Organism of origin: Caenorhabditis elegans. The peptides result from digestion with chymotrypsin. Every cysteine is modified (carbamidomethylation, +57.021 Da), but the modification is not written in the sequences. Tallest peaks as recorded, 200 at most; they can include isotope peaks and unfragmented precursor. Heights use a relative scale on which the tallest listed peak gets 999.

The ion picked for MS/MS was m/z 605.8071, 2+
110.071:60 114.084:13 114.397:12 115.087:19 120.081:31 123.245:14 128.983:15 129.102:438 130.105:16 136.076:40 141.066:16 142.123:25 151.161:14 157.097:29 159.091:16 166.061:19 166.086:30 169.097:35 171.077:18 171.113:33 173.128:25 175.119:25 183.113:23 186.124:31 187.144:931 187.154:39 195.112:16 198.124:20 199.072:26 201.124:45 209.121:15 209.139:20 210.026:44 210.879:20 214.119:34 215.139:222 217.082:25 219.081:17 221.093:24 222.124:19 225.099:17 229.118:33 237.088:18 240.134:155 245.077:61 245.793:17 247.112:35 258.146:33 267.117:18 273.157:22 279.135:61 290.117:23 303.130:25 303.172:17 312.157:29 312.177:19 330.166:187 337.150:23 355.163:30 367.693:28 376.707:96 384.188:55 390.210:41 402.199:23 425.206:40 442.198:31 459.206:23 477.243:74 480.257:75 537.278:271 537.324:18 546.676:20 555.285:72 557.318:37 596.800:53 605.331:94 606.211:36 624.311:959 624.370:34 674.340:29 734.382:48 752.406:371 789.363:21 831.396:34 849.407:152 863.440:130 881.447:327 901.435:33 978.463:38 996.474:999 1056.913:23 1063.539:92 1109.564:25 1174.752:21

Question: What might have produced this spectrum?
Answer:
  TIDEKSGGTRF | confident

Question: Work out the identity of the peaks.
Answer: 166.086 (y1) | 480.257 (y4) | 537.278 (y5) | 624.311 (y6) | 752.406 (y7) | 376.707 (y7++) | 881.447 (y8) | 996.474 (y9) | 1109.564 (y10) | 555.285 (y10++) | 215.139 (b2) | 330.166 (b3) | 459.206 (b4) | 674.340 (b6) | 863.440 (y8-H2O) | 978.463 (y9-H2O) | 312.157 (b3-H2O) | 187.144 (a2) | 596.800 (precursor-H2O++) | 201.124 (int ID-CO) | 217.082 (int DE-CO) | 229.118 (int ID) | 240.134 (int EK-H2O) | 245.077 (int DE) | 258.146 (int EK) | 273.157 (int KSG) | 303.130 (int SGGT) | 402.199 (int EKSG) | 120.081 (Imm-F)